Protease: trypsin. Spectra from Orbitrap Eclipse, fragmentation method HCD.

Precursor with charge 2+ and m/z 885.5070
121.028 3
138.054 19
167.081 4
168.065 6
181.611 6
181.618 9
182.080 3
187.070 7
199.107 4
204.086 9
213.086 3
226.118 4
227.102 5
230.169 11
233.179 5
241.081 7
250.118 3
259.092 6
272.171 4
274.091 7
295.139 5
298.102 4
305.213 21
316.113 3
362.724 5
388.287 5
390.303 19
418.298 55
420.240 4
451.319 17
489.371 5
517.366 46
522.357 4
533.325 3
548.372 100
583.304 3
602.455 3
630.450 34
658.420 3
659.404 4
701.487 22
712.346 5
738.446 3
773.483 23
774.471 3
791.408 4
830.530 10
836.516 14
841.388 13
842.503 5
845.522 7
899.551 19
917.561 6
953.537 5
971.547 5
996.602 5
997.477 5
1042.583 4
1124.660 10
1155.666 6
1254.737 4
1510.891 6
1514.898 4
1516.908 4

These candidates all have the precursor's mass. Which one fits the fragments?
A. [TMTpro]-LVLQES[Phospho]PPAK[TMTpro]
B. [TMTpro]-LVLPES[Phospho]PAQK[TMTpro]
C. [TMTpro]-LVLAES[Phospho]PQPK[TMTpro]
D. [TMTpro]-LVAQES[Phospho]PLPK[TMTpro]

C

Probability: 0.99
Fragment matches: 226.118 = internal PQ; 305.213 = intact tag; 390.303 = a1; 418.298 = b1; 451.319 = y1; 489.371 = a2; 517.366 = b2; 548.372 = y2; 602.455 = a3; 630.450 = b3; 658.420 = y3-H2O; 659.404 = y3-NH3; 701.487 = b4; 773.483 = y4; 830.530 = b5; 836.516 = parent-H3PO4 2+; 842.503 = y5-H3PO4; 899.551 = b6-H3PO4; 971.547 = y6-H3PO4; 996.602 = b7-H3PO4; 1042.583 = y7-H3PO4; 1124.660 = b8-H3PO4; 1155.666 = y8-H3PO4; 1254.737 = y9-H3PO4